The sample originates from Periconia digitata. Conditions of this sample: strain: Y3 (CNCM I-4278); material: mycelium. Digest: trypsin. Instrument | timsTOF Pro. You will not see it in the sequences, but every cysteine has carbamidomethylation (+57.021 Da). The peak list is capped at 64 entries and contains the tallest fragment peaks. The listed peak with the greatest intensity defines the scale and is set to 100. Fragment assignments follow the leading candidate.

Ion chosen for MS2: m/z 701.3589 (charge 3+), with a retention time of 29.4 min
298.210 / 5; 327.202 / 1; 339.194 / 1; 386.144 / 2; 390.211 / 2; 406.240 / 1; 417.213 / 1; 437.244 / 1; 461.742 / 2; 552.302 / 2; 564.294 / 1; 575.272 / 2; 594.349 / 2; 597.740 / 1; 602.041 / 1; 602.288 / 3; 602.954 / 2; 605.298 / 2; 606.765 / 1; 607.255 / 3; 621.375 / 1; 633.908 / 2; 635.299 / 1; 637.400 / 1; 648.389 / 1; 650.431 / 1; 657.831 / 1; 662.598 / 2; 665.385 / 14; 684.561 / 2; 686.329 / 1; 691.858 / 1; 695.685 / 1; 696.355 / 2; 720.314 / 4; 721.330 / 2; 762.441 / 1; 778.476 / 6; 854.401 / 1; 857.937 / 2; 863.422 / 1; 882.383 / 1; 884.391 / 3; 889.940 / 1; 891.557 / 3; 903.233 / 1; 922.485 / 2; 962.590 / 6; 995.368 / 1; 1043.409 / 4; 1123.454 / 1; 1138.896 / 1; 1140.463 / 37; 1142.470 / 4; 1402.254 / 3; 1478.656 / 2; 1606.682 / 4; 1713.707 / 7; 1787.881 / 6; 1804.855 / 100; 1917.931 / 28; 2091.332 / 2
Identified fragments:
mz,ion
390.211,y3
605.298,y5
1043.409,y8
1140.463,y9
1478.656,y13
854.401,y15++
1804.855,y16
602.288,y16+++
1917.931,y17
298.210,b3
891.557,b9
962.590,b10
597.740,y10-NH3++
695.685,precursor-NH3+++
386.144,int. GAPC
Suggested sequence: ALIPTKPLGAPCYDSQWGK
Confidence: 99%
Mods: only the fixed ones
Formula: C96H148N24O27S
Calculated monoisotopic mass: 2101.0666 Da
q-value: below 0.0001
Precursor neutral mass: 2101.055 Da
Residues the ladder does not order: A1-L2, T5-K6, P7-G9, C12-D14, S15-Q16, W17-K19